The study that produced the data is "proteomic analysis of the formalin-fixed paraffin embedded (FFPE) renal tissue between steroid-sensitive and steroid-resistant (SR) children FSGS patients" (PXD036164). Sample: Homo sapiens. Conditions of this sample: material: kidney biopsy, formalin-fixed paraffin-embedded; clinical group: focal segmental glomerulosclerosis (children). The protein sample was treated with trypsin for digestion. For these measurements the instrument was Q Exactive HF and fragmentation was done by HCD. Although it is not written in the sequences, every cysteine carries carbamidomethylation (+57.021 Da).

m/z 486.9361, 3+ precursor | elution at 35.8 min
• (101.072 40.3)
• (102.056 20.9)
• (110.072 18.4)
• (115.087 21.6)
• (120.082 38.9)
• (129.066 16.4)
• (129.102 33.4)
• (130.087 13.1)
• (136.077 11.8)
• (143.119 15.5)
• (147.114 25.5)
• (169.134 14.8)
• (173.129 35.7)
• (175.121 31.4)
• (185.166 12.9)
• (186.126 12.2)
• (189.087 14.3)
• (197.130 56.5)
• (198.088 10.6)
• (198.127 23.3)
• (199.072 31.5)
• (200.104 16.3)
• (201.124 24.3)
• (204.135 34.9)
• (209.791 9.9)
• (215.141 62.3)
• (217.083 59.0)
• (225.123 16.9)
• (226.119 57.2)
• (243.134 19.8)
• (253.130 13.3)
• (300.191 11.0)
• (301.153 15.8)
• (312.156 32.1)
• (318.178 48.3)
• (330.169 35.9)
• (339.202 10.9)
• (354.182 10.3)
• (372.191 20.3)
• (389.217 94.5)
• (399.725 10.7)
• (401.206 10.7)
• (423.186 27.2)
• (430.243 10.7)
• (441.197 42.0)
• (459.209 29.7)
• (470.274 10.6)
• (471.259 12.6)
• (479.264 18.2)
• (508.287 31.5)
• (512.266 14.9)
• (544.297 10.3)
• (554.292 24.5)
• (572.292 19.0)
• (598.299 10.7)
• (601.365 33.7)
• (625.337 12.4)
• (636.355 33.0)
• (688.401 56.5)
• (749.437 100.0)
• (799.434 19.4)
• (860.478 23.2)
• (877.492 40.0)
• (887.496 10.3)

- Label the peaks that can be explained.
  {"147.114": "y1 +K", "204.135": "y2 +G", "318.178": "y3 +N", "389.217": "y4 +A", "601.365": "y6 +IV", "688.401": "y7 +S", "887.496": "y9 +AQ", "243.134": "b2 +EL", "330.169": "b3 +S", "459.209": "b4 +E", "572.292": "b5 +I", "129.102": "y1-H2O", "130.087": "y1-NH3", "186.126": "y2-H2O", "301.153": "y3-NH3", "372.191": "y4-NH3", "471.259": "y5-NH3", "799.434": "y8-NH3", "399.725": "y8-H2O 2+", "225.123": "b2-H2O", "312.156": "b3-H2O", "441.197": "b4-H2O", "554.292": "b5-H2O", "102.056": "a1", "215.141": "a2", "544.297": "a5", "173.129": "internal-LS-CO", "189.087": "internal-SE-CO", "199.072": "internal-SE-H2O", "200.104": "internal-AQ", "201.124": "internal-LS", "217.083": "internal-SE", "300.191": "internal-SIV", "401.206": "internal-SEIA", "101.072": "imm Q"}

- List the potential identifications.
  ELSEIAQSIVANGK
P(correct): 99%

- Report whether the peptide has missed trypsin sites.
  No, none.

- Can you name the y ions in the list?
  y1, y2, y3, y4, y6, y7 and y9.

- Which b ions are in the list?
  b2, b3, b4 and b5.